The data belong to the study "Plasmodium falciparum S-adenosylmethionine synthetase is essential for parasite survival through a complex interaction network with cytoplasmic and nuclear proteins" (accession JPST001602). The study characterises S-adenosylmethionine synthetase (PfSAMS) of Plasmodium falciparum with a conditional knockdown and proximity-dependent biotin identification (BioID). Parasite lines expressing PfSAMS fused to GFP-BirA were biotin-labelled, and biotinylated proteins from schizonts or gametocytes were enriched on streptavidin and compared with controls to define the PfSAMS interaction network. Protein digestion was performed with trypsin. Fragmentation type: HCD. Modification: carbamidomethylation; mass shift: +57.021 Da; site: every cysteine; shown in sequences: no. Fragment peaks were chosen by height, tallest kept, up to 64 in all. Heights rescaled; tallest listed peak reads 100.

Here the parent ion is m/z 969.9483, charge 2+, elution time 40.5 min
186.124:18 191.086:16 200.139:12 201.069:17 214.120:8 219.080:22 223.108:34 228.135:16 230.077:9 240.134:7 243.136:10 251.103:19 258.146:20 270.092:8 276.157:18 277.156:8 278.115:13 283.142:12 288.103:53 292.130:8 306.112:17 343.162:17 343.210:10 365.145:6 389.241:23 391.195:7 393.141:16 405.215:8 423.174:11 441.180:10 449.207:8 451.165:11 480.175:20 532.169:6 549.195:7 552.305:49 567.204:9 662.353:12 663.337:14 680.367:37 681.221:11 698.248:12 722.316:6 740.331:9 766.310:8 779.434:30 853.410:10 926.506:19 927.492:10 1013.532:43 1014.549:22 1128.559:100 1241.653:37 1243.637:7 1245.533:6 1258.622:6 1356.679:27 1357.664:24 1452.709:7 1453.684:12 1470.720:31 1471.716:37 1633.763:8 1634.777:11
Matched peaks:
276.157,y2 +EK
389.241,y3 +L
552.305,y4 +Y
680.367,y5 +Q
779.434,y6 +V
926.506,y7 +F
1013.532,y8 +S
1128.559,y9 +D
1241.653,y10 +I
1356.679,y11 +D
1470.720,y12 +N
1633.763,y13 +Y
219.080,b2 +MS
306.112,b3 +S
698.248,b6 +YND
258.146,y2-H2O
662.353,y5-H2O
663.337,y5-NH3
1452.709,y12-H2O
1453.684,y12-NH3
201.069,b2-H2O
288.103,b3-H2O
451.165,b4-H2O
681.221,b6-NH3
191.086,a2
278.115,a3
200.139,internal VQ-CO
223.108,internal SY-CO
228.135,internal VQ
230.077,internal ND
243.136,internal LE
251.103,internal SY
277.156,internal YL
292.130,internal QY
343.162,internal NDI
365.145,internal SYN
393.141,internal YND
405.215,internal QYL
449.207,internal DSFV
480.175,internal SYND
1471.716,y12 13C
1634.777,y13 13C
Top hit: MSSYNDIDSFVQYLEK
Reliability: near certain, 99%
PTMs: none | Precursor mass error: +5.3 ppm | Matched intensity: 80% | Cleavages seen: 13 of 15 | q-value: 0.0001 | Measured neutral mass: 1937.882 Da